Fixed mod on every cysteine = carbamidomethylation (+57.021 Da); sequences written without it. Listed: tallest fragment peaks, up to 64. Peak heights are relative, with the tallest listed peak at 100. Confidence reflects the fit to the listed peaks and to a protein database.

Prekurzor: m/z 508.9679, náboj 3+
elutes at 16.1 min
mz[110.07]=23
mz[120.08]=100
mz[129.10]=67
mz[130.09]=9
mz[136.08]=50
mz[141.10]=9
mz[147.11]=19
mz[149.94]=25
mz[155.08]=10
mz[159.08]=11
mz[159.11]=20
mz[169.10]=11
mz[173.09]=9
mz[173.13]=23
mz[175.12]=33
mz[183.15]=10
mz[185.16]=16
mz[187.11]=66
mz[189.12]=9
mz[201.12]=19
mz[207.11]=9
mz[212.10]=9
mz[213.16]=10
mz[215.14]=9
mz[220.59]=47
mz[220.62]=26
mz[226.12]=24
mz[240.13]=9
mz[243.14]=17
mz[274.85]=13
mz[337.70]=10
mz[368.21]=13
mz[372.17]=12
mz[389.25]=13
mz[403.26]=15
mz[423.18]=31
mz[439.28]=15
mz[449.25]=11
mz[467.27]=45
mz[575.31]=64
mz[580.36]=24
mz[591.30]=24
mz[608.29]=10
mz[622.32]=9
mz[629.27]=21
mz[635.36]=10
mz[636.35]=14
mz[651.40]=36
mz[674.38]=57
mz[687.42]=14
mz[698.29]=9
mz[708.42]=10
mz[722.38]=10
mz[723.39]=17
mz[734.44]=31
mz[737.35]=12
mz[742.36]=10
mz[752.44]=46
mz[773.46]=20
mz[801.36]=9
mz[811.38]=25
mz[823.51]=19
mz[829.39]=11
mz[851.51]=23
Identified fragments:
  129.10 y1-18
  130.09 y1-17
  147.11 y1
  337.70 y6(2+)
  368.21 b3
  389.25 y3
  439.28 a4
  467.27 b4
  575.31 y5
  580.36 b5
  651.40 b6
  674.38 y6
  734.44 b7-18
  752.44 b7
  773.46 y7
  823.51 a8
  851.51 b8
Best match: RPNVLATVVGENKK
ID confidence: firm
Calculated mass: 1523.8784 Da
Precursor error: +2.3 ppm
Explained intensity: 36%
Protein match: Lysophospholipase, putative (BN1205_033790, B9QG70)
Residues: 430-443

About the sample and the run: The specimen is from Toxoplasma gondii RH. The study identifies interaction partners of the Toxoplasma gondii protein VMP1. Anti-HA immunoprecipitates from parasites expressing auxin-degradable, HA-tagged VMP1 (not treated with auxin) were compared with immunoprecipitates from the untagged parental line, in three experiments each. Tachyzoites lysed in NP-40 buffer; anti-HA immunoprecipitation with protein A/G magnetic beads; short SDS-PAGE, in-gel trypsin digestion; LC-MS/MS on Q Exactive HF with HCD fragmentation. Sample conditions: strain: RH TIR1; material: tachyzoites grown in human foreskin fibroblasts; genotype: VMP1 auxin-inducible degron, HA-tagged; treatment: no auxin (IAA); time: 48 h post-infection; extract: anti-HA immunoprecipitate. Enzymatic digestion was performed using trypsin. The instrument was Q Exactive HF, and the fragmentation method was HCD.